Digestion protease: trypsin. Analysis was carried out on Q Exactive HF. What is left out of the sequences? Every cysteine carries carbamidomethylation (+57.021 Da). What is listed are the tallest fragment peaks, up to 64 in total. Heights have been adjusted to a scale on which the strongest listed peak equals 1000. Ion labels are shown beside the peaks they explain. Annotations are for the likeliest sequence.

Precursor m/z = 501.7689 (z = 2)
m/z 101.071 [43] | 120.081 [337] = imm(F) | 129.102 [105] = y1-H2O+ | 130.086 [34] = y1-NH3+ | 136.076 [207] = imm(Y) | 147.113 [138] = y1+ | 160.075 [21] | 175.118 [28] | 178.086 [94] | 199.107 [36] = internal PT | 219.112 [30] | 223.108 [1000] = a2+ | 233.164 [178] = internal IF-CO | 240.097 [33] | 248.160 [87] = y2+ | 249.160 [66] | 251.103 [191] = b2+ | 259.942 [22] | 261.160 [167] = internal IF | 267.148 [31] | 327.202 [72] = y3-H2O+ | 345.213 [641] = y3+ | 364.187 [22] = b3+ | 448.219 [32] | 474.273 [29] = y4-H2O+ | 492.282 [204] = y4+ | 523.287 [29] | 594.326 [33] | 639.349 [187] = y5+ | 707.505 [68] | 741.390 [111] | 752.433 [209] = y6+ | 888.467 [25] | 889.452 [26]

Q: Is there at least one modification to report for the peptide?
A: No, nothing to report.

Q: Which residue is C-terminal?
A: K = lysine.

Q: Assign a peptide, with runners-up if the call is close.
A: SYIFFPTK (99%)

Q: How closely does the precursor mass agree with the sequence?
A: Compared with the calculated m/z (501.7684), the error amounts to +1.0 ppm.

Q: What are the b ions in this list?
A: b2 and b3.

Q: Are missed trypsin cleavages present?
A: No.